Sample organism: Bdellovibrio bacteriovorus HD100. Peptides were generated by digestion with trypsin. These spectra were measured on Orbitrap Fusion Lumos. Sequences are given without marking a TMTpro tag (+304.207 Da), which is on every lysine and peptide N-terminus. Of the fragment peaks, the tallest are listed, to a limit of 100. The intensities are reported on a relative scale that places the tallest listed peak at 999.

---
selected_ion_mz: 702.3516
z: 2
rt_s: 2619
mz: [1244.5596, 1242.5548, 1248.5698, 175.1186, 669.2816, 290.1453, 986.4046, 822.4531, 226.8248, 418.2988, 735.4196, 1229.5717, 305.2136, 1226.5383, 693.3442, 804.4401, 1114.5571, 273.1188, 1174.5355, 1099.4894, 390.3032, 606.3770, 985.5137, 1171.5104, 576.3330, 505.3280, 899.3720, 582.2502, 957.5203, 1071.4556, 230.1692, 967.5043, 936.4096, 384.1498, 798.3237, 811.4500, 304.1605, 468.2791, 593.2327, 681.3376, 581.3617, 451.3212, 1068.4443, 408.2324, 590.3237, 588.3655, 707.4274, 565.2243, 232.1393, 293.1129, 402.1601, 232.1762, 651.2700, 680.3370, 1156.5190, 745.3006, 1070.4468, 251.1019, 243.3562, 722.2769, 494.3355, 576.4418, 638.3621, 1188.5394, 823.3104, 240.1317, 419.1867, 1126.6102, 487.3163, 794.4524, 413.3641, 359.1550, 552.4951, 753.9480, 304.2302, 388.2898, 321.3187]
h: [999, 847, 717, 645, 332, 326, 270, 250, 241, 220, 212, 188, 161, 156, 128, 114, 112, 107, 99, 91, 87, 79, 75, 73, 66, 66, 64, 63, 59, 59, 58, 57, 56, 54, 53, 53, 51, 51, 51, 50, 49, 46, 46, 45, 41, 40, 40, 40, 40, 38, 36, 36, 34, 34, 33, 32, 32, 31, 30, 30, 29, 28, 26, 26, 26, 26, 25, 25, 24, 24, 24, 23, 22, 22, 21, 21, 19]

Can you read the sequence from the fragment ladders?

Neutral mass 1402.689 Da (precursor m/z 702.3516, 2+).

Take water plus a proton (19.018) as the start and read the y series from the C-terminus:
y1 175.1186: +156.1008 = R
y2 290.1453: +115.0267 = D
y3 419.1867: +129.0414 = E
y4 582.2502: +163.0635 = Y
y5 669.2816: +87.0314 = S
y6 798.3237: +129.0421 = E
y7 899.3720: +101.0483 = T
y8 986.4046: +87.0326 = S
MH+ - last y ion: 417.29 = L/I with the terminal +304.21

Reading from the N-terminal end, the b series starts at a proton (1.007):
b1 418.2988: +417.2915 = L/I with the terminal +304.21
b2 505.3280: +87.0292 = S
b3 606.3770: +101.0490 = T
b4 735.4196: +129.0426 = E
b5 822.4531: +87.0335 = S
b6 985.5137: +163.0606 = Y
b7 1114.5571: +129.0434 = E
Mass difference, last b ion to MH+ minus H2O: 271.13 = possibly D + R

The matched peptide is LSTESYEDR, calculated mass 1402.690 Da. Note that the steps do not separate L from I.

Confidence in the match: high, 99%
What each peak is:
175.1186 y1
251.1019 int(SY)
273.1188 y2-NH3
290.1453 y2
293.1129 int(YE)
305.2136 intact tag
390.3032 a1
402.1601 y3-NH3
418.2988 b1
419.1867 y3
487.3163 b2-H2O
505.3280 b2
565.2243 y4-NH3
582.2502 y4
588.3655 b3-H2O
606.3770 b3
651.2700 y5-H2O
669.2816 y5
693.3442 p-H2O++
707.4274 a4
735.4196 b4
794.4524 a5
798.3237 y6
804.4401 b5-H2O
822.4531 b5
899.3720 y7
957.5203 a6
967.5043 b6-H2O
985.5137 b6
986.4046 y8
1114.5571 b7